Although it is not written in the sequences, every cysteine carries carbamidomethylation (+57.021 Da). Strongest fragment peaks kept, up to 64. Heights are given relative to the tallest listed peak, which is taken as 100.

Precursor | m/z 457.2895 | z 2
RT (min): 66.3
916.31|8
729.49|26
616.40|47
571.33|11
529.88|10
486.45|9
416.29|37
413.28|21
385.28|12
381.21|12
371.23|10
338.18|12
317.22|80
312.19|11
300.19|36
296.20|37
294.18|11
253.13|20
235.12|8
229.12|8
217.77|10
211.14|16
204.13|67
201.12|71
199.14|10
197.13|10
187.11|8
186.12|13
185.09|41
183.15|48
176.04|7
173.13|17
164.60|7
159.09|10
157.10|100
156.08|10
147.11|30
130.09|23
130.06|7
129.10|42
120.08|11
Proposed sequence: SPLTVVLGK
Assignment confidence: 99%
Not ruled out: none
Theoretical neutral mass: 912.5644 Da; Error: +0.0 ppm; Explained intensity: 76%; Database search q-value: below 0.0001; Protein: DNA translocase FtsK (ftsK, B4EV90); Protein positions: 898-906; Precursor neutral mass: 912.564 Da; Stretches of unproven order: S1-P2, T4-V5
Identified fragments: y1 (147.11); y2 (204.13); y3 (317.22); y4 (416.29); y6 (616.40); y7 (729.49); b2 (185.09); y1-H2O (129.10); y1-NH3 (130.09); y2-H2O (186.12); y2-NH3 (187.11); y3-NH3 (300.19); b4-H2O (381.21); a2 (157.10); internal-TV-CO (173.13); internal-PL-CO (183.15); internal-VV (199.14); internal-TV (201.12); internal-PL (211.14); internal-PLT-H2O (294.18); internal-PLT (312.19)

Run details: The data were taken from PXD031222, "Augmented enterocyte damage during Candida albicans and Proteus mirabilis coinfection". Species in the dataset: Candida albicans and Proteus mirabilis HI4320. Proteolytic enzyme: trypsin. Instrument for these spectra: Q Exactive HF.